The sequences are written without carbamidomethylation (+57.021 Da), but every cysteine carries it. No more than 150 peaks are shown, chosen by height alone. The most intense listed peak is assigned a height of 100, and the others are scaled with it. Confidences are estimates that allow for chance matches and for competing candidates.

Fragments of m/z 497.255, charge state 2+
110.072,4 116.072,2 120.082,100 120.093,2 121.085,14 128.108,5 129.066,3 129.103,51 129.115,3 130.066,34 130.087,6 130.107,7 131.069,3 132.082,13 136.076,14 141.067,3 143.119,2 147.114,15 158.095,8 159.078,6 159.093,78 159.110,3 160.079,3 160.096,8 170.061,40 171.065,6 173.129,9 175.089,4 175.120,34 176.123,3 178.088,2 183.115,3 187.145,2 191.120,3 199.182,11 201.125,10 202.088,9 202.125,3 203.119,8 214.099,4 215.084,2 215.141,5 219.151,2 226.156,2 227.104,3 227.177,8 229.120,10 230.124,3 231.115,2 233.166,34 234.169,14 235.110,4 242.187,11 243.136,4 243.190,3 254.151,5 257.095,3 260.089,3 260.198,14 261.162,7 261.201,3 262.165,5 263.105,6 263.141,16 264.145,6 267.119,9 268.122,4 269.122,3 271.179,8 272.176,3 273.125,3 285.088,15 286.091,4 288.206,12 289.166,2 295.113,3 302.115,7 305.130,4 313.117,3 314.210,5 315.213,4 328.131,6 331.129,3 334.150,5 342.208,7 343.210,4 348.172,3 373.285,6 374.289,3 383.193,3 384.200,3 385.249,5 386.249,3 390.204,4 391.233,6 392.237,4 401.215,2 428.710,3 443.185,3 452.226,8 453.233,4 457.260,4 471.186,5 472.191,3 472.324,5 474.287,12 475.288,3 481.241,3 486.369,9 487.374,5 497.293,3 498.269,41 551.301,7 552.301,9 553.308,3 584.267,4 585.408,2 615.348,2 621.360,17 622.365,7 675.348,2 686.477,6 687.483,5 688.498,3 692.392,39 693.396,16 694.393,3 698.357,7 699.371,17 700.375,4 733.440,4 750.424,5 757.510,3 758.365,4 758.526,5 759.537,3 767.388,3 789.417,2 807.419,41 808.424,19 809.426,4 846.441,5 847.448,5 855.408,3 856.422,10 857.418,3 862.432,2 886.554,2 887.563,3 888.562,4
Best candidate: WDAFWIR 99%
Modified residues: none; Molecular formula: C50H64N12O10; Calculated mass: 992.4868 Da; Bond coverage: 6 of 6; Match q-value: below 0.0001; Protein: Major facilitator superfamily (MFS) profile domain-containing protein (A0A8R1WHI9); Position in protein: 290-296; Precursor neutral mass: 992.495 Da; Residues the ladder does not order: none
Assignments: 120.082 immonium F; 121.085 immonium F M+1; 129.115 immonium R; 158.095 y1-NH3; 159.093 immonium W; 160.096 immonium W M+1; 175.120 y1; 176.123 y1 M+1; 271.179 y2-NH3; 288.206 y2; 302.115 b2; 457.260 y3-NH3; 474.287 y3; 475.288 y3 M+1; 621.360 y4; 622.365 y4 M+1; 692.392 y5; 693.396 y5 M+1; 694.393 y5 M+2; 789.417 y6-H2O; 807.419 y6; 808.424 y6 M+1; 809.426 y6 M+2

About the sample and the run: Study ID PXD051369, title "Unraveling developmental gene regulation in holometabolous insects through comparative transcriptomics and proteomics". The sample derives from Bombyx mori. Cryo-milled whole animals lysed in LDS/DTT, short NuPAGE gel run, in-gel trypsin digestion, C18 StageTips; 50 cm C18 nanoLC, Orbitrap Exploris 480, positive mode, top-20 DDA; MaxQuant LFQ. Sample details: material: whole animal; time: egg, freshly laid (white); stage: egg. Proteins were digested with trypsin. Acquired on Orbitrap Exploris 480 with HCD.